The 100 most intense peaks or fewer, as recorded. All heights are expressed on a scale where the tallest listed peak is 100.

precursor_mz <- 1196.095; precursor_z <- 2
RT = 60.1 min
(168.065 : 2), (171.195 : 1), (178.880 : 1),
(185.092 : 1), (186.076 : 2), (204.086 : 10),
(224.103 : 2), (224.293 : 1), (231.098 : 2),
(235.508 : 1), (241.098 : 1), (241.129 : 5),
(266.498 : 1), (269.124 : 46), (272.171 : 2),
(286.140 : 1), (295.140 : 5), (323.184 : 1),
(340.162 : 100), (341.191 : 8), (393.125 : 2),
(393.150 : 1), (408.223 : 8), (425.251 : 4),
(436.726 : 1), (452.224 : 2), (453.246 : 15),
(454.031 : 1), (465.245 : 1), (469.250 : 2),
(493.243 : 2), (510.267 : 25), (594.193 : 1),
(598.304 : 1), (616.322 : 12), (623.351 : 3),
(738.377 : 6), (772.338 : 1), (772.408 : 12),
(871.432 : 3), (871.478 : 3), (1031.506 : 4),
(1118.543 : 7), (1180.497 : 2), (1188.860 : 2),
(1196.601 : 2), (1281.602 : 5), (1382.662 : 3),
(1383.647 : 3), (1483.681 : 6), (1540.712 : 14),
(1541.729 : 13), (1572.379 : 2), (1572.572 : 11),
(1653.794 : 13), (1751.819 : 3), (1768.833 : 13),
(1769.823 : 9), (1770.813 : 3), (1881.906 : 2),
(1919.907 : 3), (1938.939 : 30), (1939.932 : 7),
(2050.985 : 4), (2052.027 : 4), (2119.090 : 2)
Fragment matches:
ion	m/z
b3	340.162
b2	269.124
y18	1938.939
b5	510.267
b4	453.246
y14	1540.712
y16	1768.833
y15	1653.794
y14 13C	1541.729
y7	772.408
y5	616.322
y16 13C	1769.823
y3	341.191
y18 13C	1939.932
y10	1118.543
y13	1483.681
b7	738.377
y11	1281.602
a2	241.129
y9	1031.506
a4	425.251
b19	2050.985
y19	2052.027
y16 13C2	1770.813
y16-NH3	1751.819
y8	871.478
y12	1382.662
b6	623.351
y17	1881.906
y4	469.250
y4-NH3	452.224
b5-NH3	493.243
y3-H2O	323.184
GID internal	286.140
Match: [+57.0215]-PNAIGIDLGTTYSC[+57.0215]VGVFQHGK
Confidence: likely
Lower-ranked matches: none
Neutral mass: 2390.175 Da

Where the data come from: Sampled organism(s): Schistosoma mansoni. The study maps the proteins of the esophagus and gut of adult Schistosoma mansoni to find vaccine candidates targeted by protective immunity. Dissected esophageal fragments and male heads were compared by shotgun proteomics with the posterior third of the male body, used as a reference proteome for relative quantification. Recorded for this sample: material: esophageal fragment; time: adult, 45 days after mouse infection. Digestion of the proteins employed trypsin.